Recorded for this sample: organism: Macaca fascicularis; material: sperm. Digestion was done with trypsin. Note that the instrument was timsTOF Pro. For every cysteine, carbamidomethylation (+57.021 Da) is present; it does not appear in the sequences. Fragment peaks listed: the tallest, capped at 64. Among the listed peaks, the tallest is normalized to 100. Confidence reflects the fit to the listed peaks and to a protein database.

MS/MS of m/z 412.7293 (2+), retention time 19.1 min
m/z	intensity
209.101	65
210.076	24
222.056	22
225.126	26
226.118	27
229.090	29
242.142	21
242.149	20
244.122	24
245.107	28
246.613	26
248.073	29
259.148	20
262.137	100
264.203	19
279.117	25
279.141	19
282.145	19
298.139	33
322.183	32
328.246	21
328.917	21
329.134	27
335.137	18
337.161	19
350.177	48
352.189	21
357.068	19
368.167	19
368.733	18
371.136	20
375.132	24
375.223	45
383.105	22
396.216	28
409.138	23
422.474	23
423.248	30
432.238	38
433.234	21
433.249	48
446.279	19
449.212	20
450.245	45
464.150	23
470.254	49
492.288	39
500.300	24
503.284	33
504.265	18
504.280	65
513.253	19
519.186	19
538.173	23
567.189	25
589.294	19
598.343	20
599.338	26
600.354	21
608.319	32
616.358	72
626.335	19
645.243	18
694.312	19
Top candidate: AHLAGLDK, probability 0.95
Mods: none
Chemical formula: C36H61N11O11
Mass error: -13.5 ppm
Explained intensity: 30%
Bond coverage: 5 of 7
Measured neutral mass: 823.444 Da
Stretches of unproven order: A1-H2, D7-K8
Annotation: b2 (209.101), internal-LAG (242.149), y2-H2O (244.122), y2-NH3 (245.107), y2 (262.137), b3 (322.183), y3 (375.223), y4 (432.238), b5 (450.245), y5 (503.284), y6-H2O (598.343), y6-NH3 (599.338), y6 (616.358)